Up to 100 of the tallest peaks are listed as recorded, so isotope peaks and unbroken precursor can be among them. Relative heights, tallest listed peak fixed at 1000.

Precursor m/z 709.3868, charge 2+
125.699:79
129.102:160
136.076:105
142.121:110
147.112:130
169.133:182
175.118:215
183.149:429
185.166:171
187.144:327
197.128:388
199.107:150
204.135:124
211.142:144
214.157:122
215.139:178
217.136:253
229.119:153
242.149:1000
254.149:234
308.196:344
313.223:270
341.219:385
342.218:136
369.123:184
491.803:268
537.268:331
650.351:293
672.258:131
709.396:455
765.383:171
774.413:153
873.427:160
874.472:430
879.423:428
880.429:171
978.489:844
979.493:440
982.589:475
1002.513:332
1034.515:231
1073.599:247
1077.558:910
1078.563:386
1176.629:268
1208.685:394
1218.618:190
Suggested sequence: unassigned
Observed mass: 1416.759 Da

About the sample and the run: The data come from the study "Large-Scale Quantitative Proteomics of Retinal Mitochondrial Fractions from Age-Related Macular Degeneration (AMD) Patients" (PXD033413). Species of origin: Homo sapiens. Label-free quantitative proteomics of organelle (mitochondria)-enriched fractions of retinal pigment epithelium from human donor eyes, comparing donors without AMD (Minnesota Grading System stage 1) with donors with early AMD (stage 2). The aim is to find dysregulation of the RPE mitochondrial proteome during the transition from healthy aging to early AMD. Enzyme: trypsin. Spectrometer: Orbitrap Fusion Lumos.